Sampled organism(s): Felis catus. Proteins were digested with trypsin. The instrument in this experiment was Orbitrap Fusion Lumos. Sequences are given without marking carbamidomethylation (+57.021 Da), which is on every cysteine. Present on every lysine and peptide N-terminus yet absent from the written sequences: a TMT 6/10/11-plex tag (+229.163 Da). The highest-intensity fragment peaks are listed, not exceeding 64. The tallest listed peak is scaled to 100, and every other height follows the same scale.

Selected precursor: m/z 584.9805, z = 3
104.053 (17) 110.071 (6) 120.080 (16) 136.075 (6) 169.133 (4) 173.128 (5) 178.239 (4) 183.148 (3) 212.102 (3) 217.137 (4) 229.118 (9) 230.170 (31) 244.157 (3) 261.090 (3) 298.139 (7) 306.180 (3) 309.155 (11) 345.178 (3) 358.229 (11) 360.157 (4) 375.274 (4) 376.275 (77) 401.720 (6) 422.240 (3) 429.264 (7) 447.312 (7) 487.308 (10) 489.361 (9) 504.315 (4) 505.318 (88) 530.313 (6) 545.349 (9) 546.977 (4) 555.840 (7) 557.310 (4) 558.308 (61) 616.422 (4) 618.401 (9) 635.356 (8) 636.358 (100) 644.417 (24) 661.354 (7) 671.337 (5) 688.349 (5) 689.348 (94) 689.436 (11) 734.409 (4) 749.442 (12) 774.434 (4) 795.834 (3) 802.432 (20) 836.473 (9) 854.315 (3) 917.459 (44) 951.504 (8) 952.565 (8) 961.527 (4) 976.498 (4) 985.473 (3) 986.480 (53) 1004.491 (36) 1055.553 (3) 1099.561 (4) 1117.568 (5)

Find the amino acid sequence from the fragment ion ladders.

Precursor record: m/z 584.9805 | charge 3+ | neutral mass 1751.920 Da.

y ions read from the C-terminal end; the starting point is water plus a proton (19.018):
y1 376.275: +357.257 = K(+229.16)
y2 505.318: +129.043 = E
y3 636.358: +131.040 = M
y4 749.442: +113.084 = L/I
y5 836.473: +87.031 = S
y6 951.504: +115.031 = D
From the last y ion to the intact peptide (MH+): 801.42 = an unread stretch

For the b series, read from the N-terminus and start from a proton (1.007):
b1 358.229: +357.222 = Q with the terminal +229.16
b2 429.264: +71.035 = A
b3 558.308: +129.044 = E
b4 689.348: +131.040 = M
b5 802.432: +113.084 = L/I
b6 917.459: +115.027 = D
b7 1004.491: +87.032 = S
b8 1117.568: +113.077 = L/I
From the end of the b ladder to the whole peptide (MH+, less water): 617.35 = an unread stretch

Spectrum assigned to QAEMLDSLMEK (calc. 1751.920 Da). The ladders do not distinguish L from I.

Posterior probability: 99%
Fragment assignments:
y3	636.358
b4	689.348
y2	505.318
y1	376.275
b3	558.308
b7-H2O	986.480
b6	917.459
b7	1004.491
cleaved tag	230.170
b5	802.432
Imm-M	104.053
y4	749.442
b1	358.229
y2-H2O	487.308
LD internal	229.118
y5	836.473
y6	951.504
b2	429.264
a4	661.354
a3	530.313
b4-H2O	671.337
b8	1117.568
a7	976.498
b8-H2O	1099.561
MLD internal	360.157
a5	774.434
EM internal	261.090
y2-H2O²⁺	244.157
Further peaks fit a co-eluting peptide: LTTVPPNIAELK (3+, m/z 585.37): y2 489.361, b3 545.349, y3 618.401, b4 644.417, y4 689.436, b7 952.565